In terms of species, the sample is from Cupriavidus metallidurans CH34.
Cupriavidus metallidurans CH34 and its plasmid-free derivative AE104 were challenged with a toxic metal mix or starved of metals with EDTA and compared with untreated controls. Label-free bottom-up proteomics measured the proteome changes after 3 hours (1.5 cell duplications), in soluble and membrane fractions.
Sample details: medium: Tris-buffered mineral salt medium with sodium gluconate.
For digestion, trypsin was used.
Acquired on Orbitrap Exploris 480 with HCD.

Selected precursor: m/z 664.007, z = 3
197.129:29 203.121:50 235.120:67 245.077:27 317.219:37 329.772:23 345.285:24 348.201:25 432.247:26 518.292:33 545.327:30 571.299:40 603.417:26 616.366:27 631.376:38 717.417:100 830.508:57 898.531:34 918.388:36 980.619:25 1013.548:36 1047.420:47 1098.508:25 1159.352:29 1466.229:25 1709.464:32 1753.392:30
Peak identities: 317.22 is y_3; 432.25 is y_4; 545.33 is y_5; 616.37 is y_6; 717.42 is y_7; 830.51 is y_8; 918.39 is b_9; 1047.42 is b_10
Hits:
  SPVM[Oxidation]SVGEDEILTAIDGLK | 90%
Monoisotopic mass: 1988.9976 Da; Matched intensity: 37%; Bond coverage: 8 of 18; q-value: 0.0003; Observed mass: 1988.999 Da; Order not shown by the fragments: S1-D9, G17-K19